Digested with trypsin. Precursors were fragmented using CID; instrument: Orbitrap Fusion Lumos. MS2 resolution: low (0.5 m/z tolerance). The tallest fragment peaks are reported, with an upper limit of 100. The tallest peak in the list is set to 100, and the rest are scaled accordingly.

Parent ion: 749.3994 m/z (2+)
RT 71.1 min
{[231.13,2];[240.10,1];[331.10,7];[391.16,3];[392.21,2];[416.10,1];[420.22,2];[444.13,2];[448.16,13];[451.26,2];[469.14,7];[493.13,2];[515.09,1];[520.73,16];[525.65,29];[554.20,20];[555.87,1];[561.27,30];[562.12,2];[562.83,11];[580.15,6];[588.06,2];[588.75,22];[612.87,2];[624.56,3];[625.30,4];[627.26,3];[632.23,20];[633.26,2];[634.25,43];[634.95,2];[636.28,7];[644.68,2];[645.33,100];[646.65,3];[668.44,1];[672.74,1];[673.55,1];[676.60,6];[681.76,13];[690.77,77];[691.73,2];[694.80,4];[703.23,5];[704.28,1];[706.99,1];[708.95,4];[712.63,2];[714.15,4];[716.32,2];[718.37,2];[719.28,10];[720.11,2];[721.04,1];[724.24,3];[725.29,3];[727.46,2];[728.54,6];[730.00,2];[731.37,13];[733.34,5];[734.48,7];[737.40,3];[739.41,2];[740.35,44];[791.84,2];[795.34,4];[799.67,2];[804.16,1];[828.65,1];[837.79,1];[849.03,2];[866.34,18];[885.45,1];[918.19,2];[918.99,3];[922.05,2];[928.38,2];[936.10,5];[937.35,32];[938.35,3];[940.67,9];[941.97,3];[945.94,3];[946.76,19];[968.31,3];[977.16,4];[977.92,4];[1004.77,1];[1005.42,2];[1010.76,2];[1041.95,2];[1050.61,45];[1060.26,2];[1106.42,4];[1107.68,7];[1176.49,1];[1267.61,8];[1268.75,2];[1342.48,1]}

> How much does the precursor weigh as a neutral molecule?
1496.784 Da, which is the difference m/z − 1.00728 multiplied by 2.

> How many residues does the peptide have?
A total of 13 residues.

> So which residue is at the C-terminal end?
V = valine.

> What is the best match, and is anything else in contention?
[TMTpro]-STSGGTAALGC[Carbamidomethyl]LV
Conf.: 99%

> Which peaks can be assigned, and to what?
1050.61 b9; 740.35 prec-H2O^2+; 937.35 b8; 561.27 y5; 632.23 y6; 866.34 b7; 448.16 y4; 1267.61 b11; 1107.68 b10; 580.15 b3; 703.23 y7; 795.34 b6; 1106.42 y12; 391.16 y3; 938.35 b8 M+1; 633.26 y6 M+1; 493.13 b2; 1268.75 b11 M+1; 562.12 y5 M+1; 704.28 y7 M+1

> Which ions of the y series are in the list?
y3, y4, y5, y6, y7 and y12.

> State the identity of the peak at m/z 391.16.
The ion y3 gives the peak at m/z 391.16; it corresponds to the last 3 residues (CLV), charge 1+.